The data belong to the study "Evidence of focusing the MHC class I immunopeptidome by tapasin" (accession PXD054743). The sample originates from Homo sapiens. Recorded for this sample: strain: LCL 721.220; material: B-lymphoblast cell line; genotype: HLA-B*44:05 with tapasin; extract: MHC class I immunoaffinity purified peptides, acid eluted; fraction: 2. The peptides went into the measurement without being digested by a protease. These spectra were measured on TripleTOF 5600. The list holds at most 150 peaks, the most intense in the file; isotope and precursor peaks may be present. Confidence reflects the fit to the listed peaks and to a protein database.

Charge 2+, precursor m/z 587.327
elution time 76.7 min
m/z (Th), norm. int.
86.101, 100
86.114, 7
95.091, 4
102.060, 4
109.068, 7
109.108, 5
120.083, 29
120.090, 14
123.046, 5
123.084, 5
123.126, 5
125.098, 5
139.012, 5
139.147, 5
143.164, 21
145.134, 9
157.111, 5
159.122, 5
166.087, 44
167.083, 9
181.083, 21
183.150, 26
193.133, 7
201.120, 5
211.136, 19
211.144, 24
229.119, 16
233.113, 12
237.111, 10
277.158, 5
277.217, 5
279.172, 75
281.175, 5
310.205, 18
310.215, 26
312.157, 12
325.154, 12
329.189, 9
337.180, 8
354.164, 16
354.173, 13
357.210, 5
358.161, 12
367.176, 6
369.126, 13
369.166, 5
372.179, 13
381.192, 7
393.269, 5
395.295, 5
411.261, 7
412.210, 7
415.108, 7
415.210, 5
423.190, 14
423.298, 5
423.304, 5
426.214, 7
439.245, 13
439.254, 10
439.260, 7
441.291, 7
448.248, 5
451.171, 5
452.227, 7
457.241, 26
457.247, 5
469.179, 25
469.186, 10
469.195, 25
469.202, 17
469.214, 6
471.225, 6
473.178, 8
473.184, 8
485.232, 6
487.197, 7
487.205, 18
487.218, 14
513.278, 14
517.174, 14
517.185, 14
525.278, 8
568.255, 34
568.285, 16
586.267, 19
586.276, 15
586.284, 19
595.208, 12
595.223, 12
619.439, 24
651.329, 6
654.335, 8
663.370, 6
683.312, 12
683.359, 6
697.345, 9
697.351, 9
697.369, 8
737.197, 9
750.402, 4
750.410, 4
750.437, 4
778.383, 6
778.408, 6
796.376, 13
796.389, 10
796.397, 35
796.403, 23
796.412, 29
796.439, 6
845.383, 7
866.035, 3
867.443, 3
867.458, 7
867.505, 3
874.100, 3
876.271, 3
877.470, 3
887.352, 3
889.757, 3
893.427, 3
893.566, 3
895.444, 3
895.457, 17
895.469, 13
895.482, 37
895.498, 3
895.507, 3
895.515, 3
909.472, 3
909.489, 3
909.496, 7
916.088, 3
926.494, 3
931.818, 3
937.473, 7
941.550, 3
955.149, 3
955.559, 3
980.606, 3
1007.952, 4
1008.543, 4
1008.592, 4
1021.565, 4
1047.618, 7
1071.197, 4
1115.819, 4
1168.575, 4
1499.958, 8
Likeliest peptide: EELDVPLVLF
Estimated confidence: 99%
Mods: none
Bonds covered: 5 of 9
From protein: Cytoplasmic dynein 1 heavy chain 1 (DYNC1H1, Q14204)
Protein positions: 2903-2912
Neutral mass: 1172.639 Da
Residues whose order the peaks leave open: E1-L3, V5-L7
Fragment matches: y2 = 279.17, y1 = 166.09, b8 = 895.48, F immonium = 120.08, b7 = 796.41, internal-VPL = 310.22, b4-H2O = 469.20, b4 = 487.21, b3-H2O = 354.16, b3 = 372.18, internal-ELD = 358.16, internal-DVP = 312.16, b7-H2O = 778.41, internal-PLVL = 423.30, b8-H2O = 877.47